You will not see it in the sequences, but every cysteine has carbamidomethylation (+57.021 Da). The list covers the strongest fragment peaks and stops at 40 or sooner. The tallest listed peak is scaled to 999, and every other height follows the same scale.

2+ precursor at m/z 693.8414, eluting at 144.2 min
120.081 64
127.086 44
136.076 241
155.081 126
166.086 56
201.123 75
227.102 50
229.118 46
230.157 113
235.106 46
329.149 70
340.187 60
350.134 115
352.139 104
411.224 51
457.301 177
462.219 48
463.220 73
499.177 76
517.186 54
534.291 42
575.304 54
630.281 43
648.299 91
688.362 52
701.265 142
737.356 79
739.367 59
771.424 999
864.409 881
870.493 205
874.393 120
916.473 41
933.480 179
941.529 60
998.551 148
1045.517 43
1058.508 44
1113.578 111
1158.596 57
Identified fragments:
m/z 462.22: y4
m/z 575.30: y5
m/z 771.42: y7
m/z 870.49: y8
m/z 941.53: y9
m/z 998.55: y10
m/z 1113.58: y11
m/z 517.19: b6
m/z 201.12: y2-NH3
m/z 499.18: b6-H2O
Sequence: SGEDGAVPVIDEAK (prob. 99%)
Modifications: none
Elemental formula: C58H95N15O24
Error: +0.6 ppm
Share of listed intensity explained: 36%
Cleavages seen: 7 of 13
Neutral mass: 1385.668 Da

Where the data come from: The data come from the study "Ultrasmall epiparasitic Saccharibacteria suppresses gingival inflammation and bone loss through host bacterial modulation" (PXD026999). Sample from Schaalia odontolytica. The sample: material: cell wall; medium: brain heart infusion (BHI) broth; time: 24 h growth; extract: mutanolysin-released cell wall proteins. Digested with trypsin. Acquisition was done on Orbitrap Fusion.